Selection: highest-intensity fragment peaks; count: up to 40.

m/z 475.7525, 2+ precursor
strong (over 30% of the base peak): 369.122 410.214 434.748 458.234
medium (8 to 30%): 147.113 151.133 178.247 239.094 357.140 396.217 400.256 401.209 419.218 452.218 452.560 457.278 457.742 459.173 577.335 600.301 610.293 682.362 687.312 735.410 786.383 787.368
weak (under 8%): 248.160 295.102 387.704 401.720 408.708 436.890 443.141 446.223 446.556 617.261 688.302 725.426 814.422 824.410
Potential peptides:
* QSGTIM[Oxidation]AVK (0.90)
Mods: oxidation on M6; Theoretical neutral mass: 949.4903 Da; Share of listed intensity explained: 19%; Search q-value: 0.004; Neutral mass: 949.490 Da
Peak assignments: {"y1": 147.113, "b4-NH3": 357.140, "y4-CH4SO": 400.256, "y5": 577.335, "b6-NH3": 617.261, "b7-H2O": 687.312, "b7-NH3": 688.302, "y7": 735.410, "b8-H2O": 786.383, "b8-NH3": 787.368}

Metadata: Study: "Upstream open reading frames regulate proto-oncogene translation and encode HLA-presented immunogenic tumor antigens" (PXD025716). Organism of origin: Homo sapiens. Recorded for this sample: material: CD34-enriched hematopoietic progenitor cells from mobilized blood; clinical group: benign (no hematological malignancy); extract: HLA class I peptides (W6/32 immunoaffinity); method: nano-LC-MS/MS, Orbitrap Fusion Lumos, CID, positive. No protease step here; the peptides were measured undigested. Peptides were fragmented with CID.